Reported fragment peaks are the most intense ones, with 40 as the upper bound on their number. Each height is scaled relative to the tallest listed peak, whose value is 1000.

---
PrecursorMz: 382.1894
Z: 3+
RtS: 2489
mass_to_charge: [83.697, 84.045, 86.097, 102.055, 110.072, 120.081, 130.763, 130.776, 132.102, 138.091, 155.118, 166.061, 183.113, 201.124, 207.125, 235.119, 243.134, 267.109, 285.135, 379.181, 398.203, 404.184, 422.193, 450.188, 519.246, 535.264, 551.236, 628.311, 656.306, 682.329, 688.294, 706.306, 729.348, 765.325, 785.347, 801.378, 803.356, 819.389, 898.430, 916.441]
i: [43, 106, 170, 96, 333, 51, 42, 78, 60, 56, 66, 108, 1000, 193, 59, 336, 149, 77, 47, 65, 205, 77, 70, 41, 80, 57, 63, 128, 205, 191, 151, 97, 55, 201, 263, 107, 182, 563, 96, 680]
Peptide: EVPHFHHEL, probability 99%
Modifications: none; Elemental formula: C53H73N15O14; Calculated monoisotopic mass: 1143.5461 Da; Error: +0.2 ppm; Explained intensity: 65%; Bond coverage: 6 of 8; Protein's organism: Homo sapiens; Residues whose order the peaks leave open: E1-V2, H7-E8
Matched peaks: 132.102 (y1), 398.203 (y3), 535.264 (y4), 682.329 (y5), 819.389 (y6), 916.441 (y7), 243.134 (y2-H2O), 801.378 (y6-H2O), 898.430 (y7-H2O), 729.348 (b6-H2O), 102.055 (a1), 201.124 (a2), 207.125 (int PH-CO), 235.119 (int PH), 267.109 (int HE), 285.135 (int HF), 422.193 (int HFH), 519.246 (int PHFH), 551.236 (int FHHE), 656.306 (int PHFHH), 785.347 (int PHFHHE), 84.045 (imm E-H2O), 86.097 (imm L/I), 110.072 (imm H), 120.081 (imm F)

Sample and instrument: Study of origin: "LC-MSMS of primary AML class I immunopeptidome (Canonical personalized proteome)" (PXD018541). Sample organism: Homo sapiens. The sample: material: leukemic blasts; clinical group: acute myeloid leukemia; extract: MHC class I peptides. The samples were not digested with a protease. Acquired on Q Exactive HF.